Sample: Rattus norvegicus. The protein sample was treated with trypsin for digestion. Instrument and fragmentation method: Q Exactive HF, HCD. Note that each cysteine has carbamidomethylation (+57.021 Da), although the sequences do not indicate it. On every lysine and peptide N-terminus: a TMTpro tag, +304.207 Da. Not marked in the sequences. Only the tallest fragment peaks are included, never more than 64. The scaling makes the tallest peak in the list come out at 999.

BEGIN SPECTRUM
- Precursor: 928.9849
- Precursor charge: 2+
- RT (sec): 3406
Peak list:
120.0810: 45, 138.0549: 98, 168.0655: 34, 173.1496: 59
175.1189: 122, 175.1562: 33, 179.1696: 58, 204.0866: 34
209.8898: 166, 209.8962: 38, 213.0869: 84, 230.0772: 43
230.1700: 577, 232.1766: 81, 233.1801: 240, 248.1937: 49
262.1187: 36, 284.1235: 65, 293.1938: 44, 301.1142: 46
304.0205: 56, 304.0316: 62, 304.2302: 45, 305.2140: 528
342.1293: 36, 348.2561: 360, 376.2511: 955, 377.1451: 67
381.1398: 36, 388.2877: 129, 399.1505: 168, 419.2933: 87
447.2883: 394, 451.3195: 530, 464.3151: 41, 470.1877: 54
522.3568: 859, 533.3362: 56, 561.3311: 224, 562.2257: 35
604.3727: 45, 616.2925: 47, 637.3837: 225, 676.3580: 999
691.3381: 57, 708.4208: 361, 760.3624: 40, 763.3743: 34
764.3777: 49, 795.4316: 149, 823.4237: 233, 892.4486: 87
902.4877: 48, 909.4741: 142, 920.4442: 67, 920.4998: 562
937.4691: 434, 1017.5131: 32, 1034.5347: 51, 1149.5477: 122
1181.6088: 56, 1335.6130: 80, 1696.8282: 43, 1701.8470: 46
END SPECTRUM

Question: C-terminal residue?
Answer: Lysine (K)

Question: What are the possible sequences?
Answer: AANDFNPDADAK
Probability correct: 0.99

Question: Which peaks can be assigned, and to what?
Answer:
y1: 451.3195
y2: 522.3568
y3: 637.3837
y4: 708.4208
y6: 920.4998
y8: 1181.6088
b1: 376.2511
b2: 447.2883
b3: 561.3311
b4: 676.3580
b5: 823.4237
b6: 937.4691
b8: 1149.5477
b10: 1335.6130
y6-H2O: 902.4877
b6-NH3: 920.4442
a1: 348.2561
a2: 419.2933
a3: 533.3362
a5: 795.4316
a6: 909.4741
internal-PD: 213.0869
internal-ND: 230.0772
internal-FN: 262.1187
internal-PDA: 284.1235
internal-AND: 301.1142
internal-NDF: 377.1451
internal-PDAD: 399.1505
internal-PDADA: 470.1877
F immonium: 120.0810
intact tag: 305.2140